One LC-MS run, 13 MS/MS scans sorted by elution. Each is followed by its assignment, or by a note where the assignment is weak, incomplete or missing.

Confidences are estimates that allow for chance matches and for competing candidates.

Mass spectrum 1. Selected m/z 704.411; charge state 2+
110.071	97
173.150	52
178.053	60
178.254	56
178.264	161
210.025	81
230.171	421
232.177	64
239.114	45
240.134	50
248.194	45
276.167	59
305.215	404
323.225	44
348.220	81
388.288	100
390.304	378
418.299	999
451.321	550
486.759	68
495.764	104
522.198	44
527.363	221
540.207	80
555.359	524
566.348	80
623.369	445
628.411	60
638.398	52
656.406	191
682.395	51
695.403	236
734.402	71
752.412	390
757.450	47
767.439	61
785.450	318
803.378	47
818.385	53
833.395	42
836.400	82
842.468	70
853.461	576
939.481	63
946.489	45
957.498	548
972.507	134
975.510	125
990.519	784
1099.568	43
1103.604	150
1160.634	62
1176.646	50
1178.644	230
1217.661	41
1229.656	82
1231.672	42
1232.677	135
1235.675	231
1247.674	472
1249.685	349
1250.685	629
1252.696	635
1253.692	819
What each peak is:
m/z 451.321: y1
m/z 566.348: y2
m/z 623.369: y3
m/z 752.412: y4
m/z 853.461: y5
m/z 990.519: y6
m/z 495.764: y6^2
m/z 418.299: b1
m/z 555.359: b2
m/z 656.406: b3
m/z 785.450: b4
m/z 842.468: b5
m/z 957.498: b6
m/z 734.402: y4-H2O
m/z 972.507: y6-H2O
m/z 486.759: y6-H2O^2
m/z 638.398: b3-H2O
m/z 767.439: b4-H2O
m/z 939.481: b6-H2O
m/z 390.304: a1
m/z 527.363: a2
m/z 628.411: a3
m/z 757.450: a4
m/z 695.403: prec-H2O^2
m/z 239.114: internal HT
m/z 110.071: immonium H
m/z 305.215: intact tag
Candidates, best first:
1) [+304.2071]-LHTEGDK[+304.2071] | confident, 99%
Formula: C49[13C]14H104N12[15N]4O19
Intensity explained: 56%
Bonds covered: 6 of 6
Organism: Mus musculus
Order not shown by the fragments: none

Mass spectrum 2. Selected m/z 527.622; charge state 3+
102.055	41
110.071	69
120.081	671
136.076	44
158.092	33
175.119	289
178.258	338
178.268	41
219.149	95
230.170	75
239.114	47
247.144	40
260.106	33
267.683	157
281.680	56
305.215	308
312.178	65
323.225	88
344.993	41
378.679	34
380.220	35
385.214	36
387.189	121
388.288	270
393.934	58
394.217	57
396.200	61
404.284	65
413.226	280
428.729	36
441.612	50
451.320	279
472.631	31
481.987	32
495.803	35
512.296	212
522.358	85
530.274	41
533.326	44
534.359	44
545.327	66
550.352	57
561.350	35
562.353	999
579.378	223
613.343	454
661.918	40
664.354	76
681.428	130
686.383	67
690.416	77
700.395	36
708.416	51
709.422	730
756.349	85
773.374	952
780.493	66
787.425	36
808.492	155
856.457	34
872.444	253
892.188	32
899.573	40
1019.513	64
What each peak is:
m/z 175.119: y1
m/z 312.178: y2
m/z 413.226: y3
m/z 512.296: y4
m/z 613.343: y5
m/z 773.374: y6
m/z 387.189: y6^2
m/z 872.444: y7
m/z 1019.513: y8
m/z 562.353: b2
m/z 281.680: b2^2
m/z 709.422: b3
m/z 808.492: b4
m/z 158.092: y1-NH3
m/z 396.200: y3-NH3
m/z 756.349: y6-NH3
m/z 378.679: y6-NH3^2
m/z 545.327: b2-NH3
m/z 534.359: a2
m/z 681.428: a3
m/z 780.493: a4
m/z 219.149: internal FV-CO
m/z 239.114: internal TH
m/z 247.144: internal FV
m/z 260.106: internal VC[+57.0215]
m/z 102.055: immonium E
m/z 110.071: immonium H
m/z 120.081: immonium F
m/z 305.215: intact tag
Candidates, best first:
1) K[+304.2071]EFVC[+57.0215]TVTHR | probable, 90%
2) [+304.2071]-KEFVC[+57.0215]TVTHR | unlikely, 5%
The site of the modification is ambiguous.
Formula: C63[13C]7H114N18[15N]2O19S
Intensity explained: 70%
Bonds covered: 8 of 9
Organism: Mus musculus
Order not shown by the fragments: K1-E2

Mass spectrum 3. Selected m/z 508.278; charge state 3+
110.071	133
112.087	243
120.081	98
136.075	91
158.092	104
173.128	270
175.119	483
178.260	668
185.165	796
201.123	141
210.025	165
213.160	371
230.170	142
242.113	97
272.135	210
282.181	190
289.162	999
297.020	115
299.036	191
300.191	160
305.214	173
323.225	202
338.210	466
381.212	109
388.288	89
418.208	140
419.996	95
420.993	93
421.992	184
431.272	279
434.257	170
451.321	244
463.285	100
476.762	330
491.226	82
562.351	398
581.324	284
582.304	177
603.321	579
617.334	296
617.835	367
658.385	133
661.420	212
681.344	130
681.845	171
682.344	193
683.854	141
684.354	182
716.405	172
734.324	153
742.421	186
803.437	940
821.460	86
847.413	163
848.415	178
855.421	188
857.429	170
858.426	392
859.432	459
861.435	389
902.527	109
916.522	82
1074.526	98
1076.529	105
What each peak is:
m/z 175.119: y1
m/z 289.162: y2
m/z 734.324: y6
m/z 847.413: y7
m/z 338.210: b3^2
m/z 617.334: b8^2
m/z 158.092: y1-NH3
m/z 272.135: y2-NH3
m/z 658.385: b3-NH3
m/z 112.087: immonium R-NH3
m/z 305.214: intact tag
m/z 617.835: b8^2 13C
m/z 848.415: y7 13C
Candidates, best first:
1) [+304.2071]-RVDIGC[+57.0215]LDNR via the M+1 peak | likely, 65%
2) something unlisted | unlikely, 35%

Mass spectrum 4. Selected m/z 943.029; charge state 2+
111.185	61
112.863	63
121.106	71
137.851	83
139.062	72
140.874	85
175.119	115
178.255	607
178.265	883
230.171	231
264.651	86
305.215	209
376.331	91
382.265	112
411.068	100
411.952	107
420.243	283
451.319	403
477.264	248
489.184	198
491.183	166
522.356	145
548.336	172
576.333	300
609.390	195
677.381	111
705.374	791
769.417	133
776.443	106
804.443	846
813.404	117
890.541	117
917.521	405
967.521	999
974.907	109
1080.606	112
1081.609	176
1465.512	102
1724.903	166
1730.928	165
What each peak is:
m/z 451.319: y1
m/z 522.356: y2
m/z 609.390: y3
m/z 769.417: y4
m/z 967.521: y6
m/z 1080.606: y7
m/z 420.243: b1
m/z 477.264: b2
m/z 576.333: b3
m/z 705.374: b4
m/z 804.443: b5
m/z 917.521: b6
m/z 548.336: a3
m/z 677.381: a4
m/z 776.443: a5
m/z 305.215: intact tag
m/z 1081.609: y7 13C
Candidates, best first:
1) [+304.2071]-DGVEVLPTC[+57.0215]SAK[+304.2071] via the M+1 peak | confident, 99%
Formula: C69[13C]14H140N16[15N]4O26S
Intensity explained: 59%
Bonds covered: 10 of 11
Organism: Mus musculus
Order not shown by the fragments: P7-T8

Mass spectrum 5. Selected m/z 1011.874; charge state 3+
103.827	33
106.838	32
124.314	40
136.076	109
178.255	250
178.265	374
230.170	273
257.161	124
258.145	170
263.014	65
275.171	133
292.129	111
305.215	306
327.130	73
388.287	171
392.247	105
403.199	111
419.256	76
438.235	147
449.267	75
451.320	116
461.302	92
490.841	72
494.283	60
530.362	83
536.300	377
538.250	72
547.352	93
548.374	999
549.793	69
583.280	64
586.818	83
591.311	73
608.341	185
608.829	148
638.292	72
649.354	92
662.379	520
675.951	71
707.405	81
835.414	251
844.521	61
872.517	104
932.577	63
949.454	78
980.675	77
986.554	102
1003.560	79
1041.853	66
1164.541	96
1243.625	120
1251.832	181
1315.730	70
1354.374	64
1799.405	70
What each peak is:
m/z 451.320: y1
m/z 548.374: y2
m/z 980.675: y3
m/z 490.841: y3^2
m/z 1251.832: y6
m/z 675.951: y7^2
m/z 392.247: b1
m/z 449.267: b2
m/z 536.300: b3
m/z 835.414: b6
m/z 949.454: b7
m/z 1164.541: b10
m/z 530.362: y2-H2O
m/z 305.215: intact tag
Candidates, best first:
1) [+304.2071]-SGSPSDNSGAEEMEVSLAK[+304.2071]PK[+304.2071] via the M+1 peak | confident, 99%
Formula: C110[13C]21H217N27[15N]6O45S
Intensity explained: 38%
Bonds covered: 11 of 20
Organism: Mus musculus
Order not shown by the fragments: P4-D6, S8-A10, E11-E14, S16-A18

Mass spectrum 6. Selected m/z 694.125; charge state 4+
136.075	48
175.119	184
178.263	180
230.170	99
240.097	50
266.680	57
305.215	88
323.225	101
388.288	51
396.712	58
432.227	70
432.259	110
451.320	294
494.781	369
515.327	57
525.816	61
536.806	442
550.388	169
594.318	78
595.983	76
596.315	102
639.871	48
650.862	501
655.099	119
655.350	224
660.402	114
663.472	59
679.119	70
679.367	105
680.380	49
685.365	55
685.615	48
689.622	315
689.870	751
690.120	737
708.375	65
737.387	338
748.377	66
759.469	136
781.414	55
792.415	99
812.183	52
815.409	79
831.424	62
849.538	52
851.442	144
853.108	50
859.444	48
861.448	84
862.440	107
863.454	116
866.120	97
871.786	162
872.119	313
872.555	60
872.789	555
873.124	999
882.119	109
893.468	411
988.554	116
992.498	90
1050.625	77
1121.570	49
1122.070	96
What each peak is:
m/z 175.119: y1
m/z 432.259: y4
m/z 1050.625: y7
m/z 525.816: y7^2
m/z 594.318: y8^2
m/z 650.862: y9^2
m/z 708.375: y10^2
m/z 893.468: y14^2
m/z 595.983: y14^3
m/z 1121.570: y18^2
m/z 266.680: b2^2
m/z 988.554: b6
m/z 494.781: b6^2
m/z 737.387: b11^2
m/z 862.440: b13^2
m/z 781.414: b16^3
m/z 515.327: b2-NH3
m/z 689.622: prec-H2O^4
m/z 689.870: prec-NH3^4
m/z 305.215: intact tag
m/z 596.315: y14^3 13C
m/z 690.120: prec-NH3^4 13C
m/z 1122.070: y18^2 13C
Candidates, best first:
1) [+304.2071]-ARPFPDGLAEDIDK[+304.2071]GEVSAR and a sodium ion in place of a proton (+21.982 Da), position not fixed by the fragments | possible, 40%
2) something unlisted | possible, 60%

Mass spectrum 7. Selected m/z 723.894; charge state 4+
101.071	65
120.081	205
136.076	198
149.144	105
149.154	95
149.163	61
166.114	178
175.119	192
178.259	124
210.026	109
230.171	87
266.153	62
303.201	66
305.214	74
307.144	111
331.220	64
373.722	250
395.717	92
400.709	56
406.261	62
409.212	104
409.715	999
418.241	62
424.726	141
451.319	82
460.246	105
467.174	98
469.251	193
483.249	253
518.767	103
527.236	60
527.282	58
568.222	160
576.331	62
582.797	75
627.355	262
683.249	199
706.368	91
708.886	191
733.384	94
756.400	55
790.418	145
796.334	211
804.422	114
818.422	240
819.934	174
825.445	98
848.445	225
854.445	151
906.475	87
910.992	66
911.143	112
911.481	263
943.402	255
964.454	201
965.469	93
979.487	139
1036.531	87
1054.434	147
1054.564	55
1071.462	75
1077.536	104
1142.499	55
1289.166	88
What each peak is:
m/z 175.119: y1
m/z 331.220: y2
m/z 166.114: y2^2
m/z 266.153: y4^2
m/z 819.934: y13^2
m/z 706.368: b4
m/z 627.355: b6^2
m/z 708.886: b7^2
m/z 790.418: b8^2
m/z 854.445: b9^2
m/z 910.992: b10^2
m/z 756.400: y6-NH3
m/z 1054.564: y9-NH3
m/z 101.071: immonium Q
m/z 136.076: immonium Y
m/z 305.214: intact tag
Candidates, best first:
1) [+304.2071]-SQADK[+304.2071]DYYQLQAVLEAERR via the M+1 peak | confident, 99%
Formula: C114[13C]14H205N31[15N]4O40
Intensity explained: 23%
Bonds covered: 9 of 18
Organism: Mus musculus
Order not shown by the fragments: S1-D4, K5-D6, Q11-E15, A16-E17

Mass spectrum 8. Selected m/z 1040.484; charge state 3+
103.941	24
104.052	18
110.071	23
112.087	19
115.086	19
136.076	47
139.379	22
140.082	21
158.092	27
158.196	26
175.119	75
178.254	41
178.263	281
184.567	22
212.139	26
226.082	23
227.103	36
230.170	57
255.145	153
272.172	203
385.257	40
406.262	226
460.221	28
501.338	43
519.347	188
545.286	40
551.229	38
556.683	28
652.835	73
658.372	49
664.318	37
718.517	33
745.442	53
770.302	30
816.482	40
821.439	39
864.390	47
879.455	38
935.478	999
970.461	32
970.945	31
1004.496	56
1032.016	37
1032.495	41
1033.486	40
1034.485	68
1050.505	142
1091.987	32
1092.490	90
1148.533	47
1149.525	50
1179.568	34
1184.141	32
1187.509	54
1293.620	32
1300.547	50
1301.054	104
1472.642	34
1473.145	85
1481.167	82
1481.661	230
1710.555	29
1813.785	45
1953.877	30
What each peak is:
m/z 175.119: y1
m/z 272.172: y2
m/z 385.257: y3
m/z 545.286: y4
m/z 658.372: y5
m/z 821.439: y6
m/z 935.478: y8
m/z 1050.505: y9
m/z 1813.785: y15
m/z 406.262: b1
m/z 519.347: b2
m/z 745.442: b4
m/z 816.482: b5
m/z 652.835: b9^2
m/z 1034.485: b15^2
m/z 1091.987: b16^2
m/z 158.092: y1-NH3
m/z 255.145: y2-NH3
m/z 1033.486: y9-NH3
m/z 501.338: b2-H2O
m/z 227.103: internal PE
m/z 104.052: immonium M
m/z 112.087: immonium R-NH3
m/z 136.076: immonium Y
m/z 1092.490: b16^2 13C
Candidates, best first:
1) [+304.2071]-TIPEAC[+57.0215]RGDMMC[+57.0215]VNQN[+0.9840]GGYLC[+57.0215]IPR via the M+2 peak | probable, 90%
Formula: C122[13C]7H210N36[15N]2O41S5
Intensity explained: 59%
Bonds covered: 13 of 23
Organism: Mus musculus
Order not shown by the fragments: P3-E4, C6-D9, M10-Q15

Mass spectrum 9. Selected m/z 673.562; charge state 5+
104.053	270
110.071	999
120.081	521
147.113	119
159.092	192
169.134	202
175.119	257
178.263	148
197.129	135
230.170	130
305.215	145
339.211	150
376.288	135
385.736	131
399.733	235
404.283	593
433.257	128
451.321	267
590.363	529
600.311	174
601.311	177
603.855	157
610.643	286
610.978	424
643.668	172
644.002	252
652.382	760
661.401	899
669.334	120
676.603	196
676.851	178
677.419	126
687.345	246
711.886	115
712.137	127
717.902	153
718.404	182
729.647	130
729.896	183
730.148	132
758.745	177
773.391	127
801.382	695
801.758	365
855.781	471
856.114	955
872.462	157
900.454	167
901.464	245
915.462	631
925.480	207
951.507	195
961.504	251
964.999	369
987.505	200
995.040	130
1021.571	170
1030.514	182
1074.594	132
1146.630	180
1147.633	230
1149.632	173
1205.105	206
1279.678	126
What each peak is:
m/z 175.119: y1
m/z 433.257: y4^2
m/z 603.855: y7^2
m/z 652.382: y8^2
m/z 717.902: y9^2
m/z 855.781: y18^3
m/z 901.464: y19^3
m/z 404.283: b1
m/z 590.363: b2
m/z 661.401: b3
m/z 399.733: b4^2
m/z 915.462: b12^2
m/z 610.643: b12^3
m/z 964.999: b13^2
m/z 643.668: b13^3
m/z 1030.514: b14^2
m/z 687.345: b14^3
m/z 376.288: a1
m/z 169.134: internal PV-CO
m/z 197.129: internal PV
m/z 104.053: immonium M
m/z 110.071: immonium H
m/z 159.092: immonium W
m/z 305.215: intact tag
m/z 610.978: b12^3 13C
m/z 644.002: b13^3 13C
m/z 718.404: y9^2 13C
m/z 856.114: y18^3 13C
Candidates, best first:
1) [+304.2071]-VWAHYEERPVEEVMPVLEEK[+304.2071]ER via the M+1 peak | confident, 99%
Formula: C139[13C]14H238N34[15N]4O44S
Intensity explained: 59%
Bonds covered: 10 of 21
Organism: Mus musculus
Order not shown by the fragments: Y5-E12, V16-E18, E19-E21

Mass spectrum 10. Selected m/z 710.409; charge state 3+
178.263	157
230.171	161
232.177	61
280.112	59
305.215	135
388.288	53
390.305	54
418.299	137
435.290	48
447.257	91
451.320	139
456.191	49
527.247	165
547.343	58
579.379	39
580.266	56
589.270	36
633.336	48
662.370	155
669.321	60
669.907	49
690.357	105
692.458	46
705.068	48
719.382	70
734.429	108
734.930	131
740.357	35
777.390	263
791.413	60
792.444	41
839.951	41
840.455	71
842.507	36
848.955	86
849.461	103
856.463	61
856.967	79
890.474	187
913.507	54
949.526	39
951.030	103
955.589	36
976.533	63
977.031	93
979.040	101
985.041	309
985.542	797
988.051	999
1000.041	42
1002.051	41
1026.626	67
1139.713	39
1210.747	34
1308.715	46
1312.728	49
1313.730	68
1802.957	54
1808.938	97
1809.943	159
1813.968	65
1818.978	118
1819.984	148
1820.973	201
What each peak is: none
Candidates, best first: no confident match

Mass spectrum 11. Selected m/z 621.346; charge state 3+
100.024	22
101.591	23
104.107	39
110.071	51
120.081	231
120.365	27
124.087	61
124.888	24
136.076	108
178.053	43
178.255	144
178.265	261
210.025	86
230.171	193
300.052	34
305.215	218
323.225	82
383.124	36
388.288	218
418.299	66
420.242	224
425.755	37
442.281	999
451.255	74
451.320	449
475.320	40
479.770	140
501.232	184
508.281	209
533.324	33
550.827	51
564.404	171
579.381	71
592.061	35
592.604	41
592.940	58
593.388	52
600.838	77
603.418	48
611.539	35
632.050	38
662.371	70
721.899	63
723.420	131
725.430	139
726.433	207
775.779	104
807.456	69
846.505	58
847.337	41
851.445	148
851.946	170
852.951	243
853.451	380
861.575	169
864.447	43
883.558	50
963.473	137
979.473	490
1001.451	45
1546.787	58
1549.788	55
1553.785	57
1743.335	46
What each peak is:
m/z 451.320: y1
m/z 564.404: y2
m/z 861.575: y5
m/z 600.838: y8^2
m/z 721.899: y10^2
m/z 420.242: b1
m/z 533.324: b2
m/z 662.371: b3
m/z 864.447: b5
m/z 1001.451: b6
m/z 305.215: intact tag
Candidates, best first:
1) [+304.2071]-DIEAMDPSILK[+304.2071] with a sodium ion in place of a proton (+21.982 Da) (unlocalised) | probable, 90%
Organism: Mus musculus

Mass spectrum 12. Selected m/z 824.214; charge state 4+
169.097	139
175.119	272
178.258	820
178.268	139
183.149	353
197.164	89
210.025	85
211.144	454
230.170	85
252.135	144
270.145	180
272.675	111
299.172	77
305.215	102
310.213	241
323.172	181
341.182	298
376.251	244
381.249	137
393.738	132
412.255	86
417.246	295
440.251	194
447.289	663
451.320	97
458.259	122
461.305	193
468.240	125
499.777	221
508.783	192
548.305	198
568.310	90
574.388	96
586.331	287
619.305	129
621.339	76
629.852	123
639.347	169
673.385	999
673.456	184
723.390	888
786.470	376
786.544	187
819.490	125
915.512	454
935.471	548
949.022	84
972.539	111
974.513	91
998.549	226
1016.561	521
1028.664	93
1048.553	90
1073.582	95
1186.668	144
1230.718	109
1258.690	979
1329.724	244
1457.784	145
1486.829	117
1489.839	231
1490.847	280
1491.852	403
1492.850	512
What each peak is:
m/z 175.119: y1
m/z 586.331: y6
m/z 723.390: y7
m/z 935.471: y9
m/z 468.240: y9^2
m/z 1048.553: y10
m/z 1258.690: y12
m/z 629.852: y12^2
m/z 1329.724: y13
m/z 1457.784: y14
m/z 949.022: y19^2
m/z 376.251: b1
m/z 447.289: b2
m/z 673.385: b4
m/z 786.470: b5
m/z 915.512: b6
m/z 1016.561: b7
m/z 621.339: y12-NH3^2
m/z 998.549: b7-H2O
m/z 169.097: internal AP
m/z 183.149: internal PL-CO
m/z 211.144: internal PL
m/z 252.135: internal PAT-H2O
m/z 270.145: internal PAT
m/z 299.172: internal AVQ
m/z 310.213: internal PLV
m/z 341.182: internal APAT
m/z 381.249: internal PLVA
m/z 440.251: internal PATAV
m/z 568.310: internal PATAVQ
m/z 305.215: intact tag
Candidates, best first:
1) [+304.2071]-AAPELETPLVAPATAVQAPLLPDHPATAAR via the M+1 peak | confident, 99%
Formula: C142[13C]7H243N37[15N]2O44
Intensity explained: 61%
Bonds covered: 15 of 29
Organism: Mus musculus
Order not shown by the fragments: P3-E4, P8-A11, P12-V16, P19-L20, P22-D23, P25-A29

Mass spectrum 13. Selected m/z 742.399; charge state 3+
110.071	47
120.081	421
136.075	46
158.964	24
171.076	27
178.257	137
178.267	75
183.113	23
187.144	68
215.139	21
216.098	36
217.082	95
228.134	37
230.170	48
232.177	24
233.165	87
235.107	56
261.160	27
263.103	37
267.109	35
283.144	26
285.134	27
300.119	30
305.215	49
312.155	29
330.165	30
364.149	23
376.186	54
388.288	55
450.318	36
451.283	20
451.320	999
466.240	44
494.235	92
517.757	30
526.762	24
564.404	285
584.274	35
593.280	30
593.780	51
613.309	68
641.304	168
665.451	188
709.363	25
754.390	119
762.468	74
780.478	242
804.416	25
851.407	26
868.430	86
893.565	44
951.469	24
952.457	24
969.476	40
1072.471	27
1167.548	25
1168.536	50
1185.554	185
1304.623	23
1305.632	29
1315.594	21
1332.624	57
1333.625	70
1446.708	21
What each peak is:
m/z 451.320: y1
m/z 564.404: y2
m/z 665.451: y3
m/z 780.478: y4
m/z 893.565: y5
m/z 228.134: b2
m/z 494.235: b4
m/z 641.304: b5
m/z 754.390: b6
m/z 868.430: b7
m/z 969.476: b8
m/z 1185.554: b10
m/z 593.280: b10^2
m/z 1332.624: b11
m/z 762.468: y4-H2O
m/z 851.407: b7-NH3
m/z 951.469: b8-H2O
m/z 952.457: b8-NH3
m/z 526.762: b9-H2O^2
m/z 1167.548: b10-H2O
m/z 1168.536: b10-NH3
m/z 584.274: b10-H2O^2
m/z 1315.594: b11-NH3
m/z 466.240: a4
m/z 613.309: a5
m/z 1304.623: a11
m/z 187.144: internal TI-CO
m/z 215.139: internal TI
m/z 216.098: internal NT
m/z 217.082: internal TD
m/z 233.165: internal FL-CO
m/z 235.107: internal DF-CO
m/z 261.160: internal FL
m/z 263.103: internal DF
m/z 267.109: internal EH
m/z 285.134: internal HF
m/z 312.155: internal LDT-H2O
m/z 330.165: internal LDT
m/z 364.149: internal TDF
m/z 376.186: internal DFL
m/z 110.071: immonium H
m/z 120.081: immonium F
m/z 305.215: intact tag
m/z 1305.632: a11 13C
m/z 1333.625: b11 13C
Candidates, best first:
1) LNEHFLNTTDFLDTIK[+304.2071] | confident, 99%
Formula: C95[13C]7H158N22[15N]2O31
Intensity explained: 85%
Bonds covered: 12 of 15
Organism: Mus musculus
Order not shown by the fragments: L1-N2, E3-H4, T9-D10

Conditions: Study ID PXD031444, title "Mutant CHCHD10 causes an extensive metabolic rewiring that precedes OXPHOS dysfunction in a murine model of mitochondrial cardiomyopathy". The sample was prepared from Mus musculus. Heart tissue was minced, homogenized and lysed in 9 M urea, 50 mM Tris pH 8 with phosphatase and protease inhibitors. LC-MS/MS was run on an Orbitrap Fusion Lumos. Experimental condition: material: heart. Proteins were proteolysed with trypsin. The measurements used Orbitrap Fusion Lumos as the mass spectrometer and HCD for fragmentation.